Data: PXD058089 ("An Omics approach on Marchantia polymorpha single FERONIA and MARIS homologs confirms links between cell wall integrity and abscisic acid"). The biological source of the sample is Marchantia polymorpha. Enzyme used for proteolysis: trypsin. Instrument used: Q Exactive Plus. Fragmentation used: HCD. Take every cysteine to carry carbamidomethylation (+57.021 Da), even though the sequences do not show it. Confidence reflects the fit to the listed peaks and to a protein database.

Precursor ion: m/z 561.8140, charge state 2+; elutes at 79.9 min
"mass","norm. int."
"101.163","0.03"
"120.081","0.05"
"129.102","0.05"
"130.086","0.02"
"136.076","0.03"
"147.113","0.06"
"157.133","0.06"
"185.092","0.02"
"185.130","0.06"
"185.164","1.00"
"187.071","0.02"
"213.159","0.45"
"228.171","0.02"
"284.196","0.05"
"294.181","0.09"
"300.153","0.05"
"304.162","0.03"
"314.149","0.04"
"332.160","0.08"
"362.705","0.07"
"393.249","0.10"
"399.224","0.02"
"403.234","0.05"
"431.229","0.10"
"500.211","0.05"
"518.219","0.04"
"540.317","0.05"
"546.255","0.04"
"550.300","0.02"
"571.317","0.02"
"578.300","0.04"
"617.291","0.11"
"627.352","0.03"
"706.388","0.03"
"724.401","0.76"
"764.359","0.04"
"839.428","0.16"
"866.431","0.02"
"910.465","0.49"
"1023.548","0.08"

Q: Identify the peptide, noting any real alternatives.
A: VLADPSFVFK
P(correct): 0.99
Lower-ranked matches: none close

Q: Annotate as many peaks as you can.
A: y1 at 147.113, y2 at 294.181, y3 at 393.249, y4 at 540.317, y5 at 627.352, y6 at 724.401, y6^2 at 362.705, y7 at 839.428, y8 at 910.465, y9 at 1023.548, b2 at 213.159, b3 at 284.196, b4 at 399.224, y1-18 at 129.102, y1-17 at 130.086, y6-18 at 706.388, a2 at 185.164, int LA-28 at 157.133, int PS at 185.092, int LA at 185.130, int AD at 187.071, int LAD at 300.153, int PSF-18 at 314.149, int PSF at 332.160, int PSFV at 431.229, int PSFVF at 578.300, imm F at 120.081